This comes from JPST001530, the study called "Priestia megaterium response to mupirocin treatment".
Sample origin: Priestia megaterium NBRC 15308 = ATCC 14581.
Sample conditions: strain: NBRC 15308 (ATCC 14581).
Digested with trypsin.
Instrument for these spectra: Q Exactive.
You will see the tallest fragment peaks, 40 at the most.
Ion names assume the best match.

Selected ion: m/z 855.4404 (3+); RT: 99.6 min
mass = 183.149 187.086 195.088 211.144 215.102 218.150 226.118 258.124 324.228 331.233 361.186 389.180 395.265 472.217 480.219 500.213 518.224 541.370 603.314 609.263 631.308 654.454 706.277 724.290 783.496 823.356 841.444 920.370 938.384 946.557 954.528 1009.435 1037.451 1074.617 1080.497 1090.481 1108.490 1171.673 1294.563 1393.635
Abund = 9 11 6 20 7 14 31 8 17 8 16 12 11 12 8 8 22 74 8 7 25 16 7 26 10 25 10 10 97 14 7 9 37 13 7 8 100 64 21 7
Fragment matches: 183.149 = int(IP-CO) | 195.088 = b2 | 211.144 = int(IP) | 215.102 = int(DV) | 218.150 = y2 | 226.118 = int(PGA) | 258.124 = int(AW) | 324.228 = int(IPL) | 331.233 = y3 | 389.180 = int(PGAY) | 395.265 = int(PLIA) | 472.217 = int(DVAW) | 480.219 = b5 | 518.224 = int(PGAYE) | 541.370 = y5 | 609.263 = b6 | 631.308 = int(PGAYEI) | 654.454 = y6 | 706.277 = b7-H2O | 724.290 = b7 | 783.496 = y7 | 823.356 = b8 | 920.370 = b9-H2O | 938.384 = b9 | 946.557 = y8 | 1037.451 = b10 | 1074.617 = y10 | 1080.497 = a11 | 1090.481 = b11-H2O | 1108.490 = b11 | 1171.673 = y11 | 1294.563 = b12 | 1393.635 = b13
Ranked matches:
1) HGVADEDVDVAWVPGAYEIPLIAK [99%]
PTMs: none
Backbone bonds with an ion: 17 of 23
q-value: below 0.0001
Protein match: 6,7-dimethyl-8-ribityllumazine synthase (ribH, A0A0B6AX28)
Residues: 42-65
Protein's organism: Priestia megaterium
Residues the ladder does not order: H1-G2, V3-D5, G15-A16, P20-L21, A23-K24